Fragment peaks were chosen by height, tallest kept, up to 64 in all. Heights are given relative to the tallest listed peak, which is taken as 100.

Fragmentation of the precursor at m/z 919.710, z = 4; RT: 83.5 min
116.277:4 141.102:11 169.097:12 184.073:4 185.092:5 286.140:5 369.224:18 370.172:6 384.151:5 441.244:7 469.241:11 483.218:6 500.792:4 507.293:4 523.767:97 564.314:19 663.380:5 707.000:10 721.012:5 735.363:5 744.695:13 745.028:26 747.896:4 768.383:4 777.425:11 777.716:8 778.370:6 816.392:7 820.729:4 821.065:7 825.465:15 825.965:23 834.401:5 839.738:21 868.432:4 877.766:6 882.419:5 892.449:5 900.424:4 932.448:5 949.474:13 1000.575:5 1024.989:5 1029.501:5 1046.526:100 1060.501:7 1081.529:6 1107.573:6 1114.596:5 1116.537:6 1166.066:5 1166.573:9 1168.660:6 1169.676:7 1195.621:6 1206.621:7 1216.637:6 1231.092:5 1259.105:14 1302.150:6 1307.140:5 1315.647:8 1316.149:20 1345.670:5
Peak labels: 141.102 -> a2+, 169.097 -> b2+, 185.092 -> internal PS, 286.140 -> internal VEG, 370.172 -> b4+, 384.151 -> internal PGDN, 441.244 -> a5+, 469.241 -> b5+, 483.218 -> internal PGDNV, 507.293 -> y4+, 523.767 -> y10++, 564.314 -> y5+, 663.380 -> y6+, 707.000 -> b18+++, 744.695 -> b19+++, 745.028 -> b19+++ M+1, 777.425 -> y7+, 777.716 -> b20+++, 820.729 -> b21+++, 821.065 -> b21+++ M+1, 839.738 -> b22+++, 882.419 -> b9-NH3+, 892.449 -> y8+, 932.448 -> y9-NH3+, 949.474 -> y9+, 1029.501 -> y10-NH3+, 1046.526 -> y10+, 1116.537 -> b19++, 1166.066 -> b20++, 1166.573 -> b20++ M+1, 1216.637 -> y12+, 1259.105 -> b22++, 1307.140 -> b23-NH3++, 1315.647 -> b23++, 1316.149 -> b23++ M+1, 1345.670 -> y13+
Top hit: APSNVTTEVK[+114.0429]SVEMHHEQLVEGLPGDNVGFNVK
Estimated confidence: 0.90
Formula: C158H251N45O54S; Calculated monoisotopic mass: 3674.7999 Da; Intensity explained: 73%; Cleavages seen: 15 of 32

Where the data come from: Sample source (organism): Phaffia rhodozyma. Sample conditions: strain: CBS 6938; genotype: wild type; material: cells; time: 12 h culture; extract: K-ε-GG ubiquitin remnant peptide enrichment. Digestion protease: trypsin. Data were collected with HCD fragmentation on Q Exactive HF-X.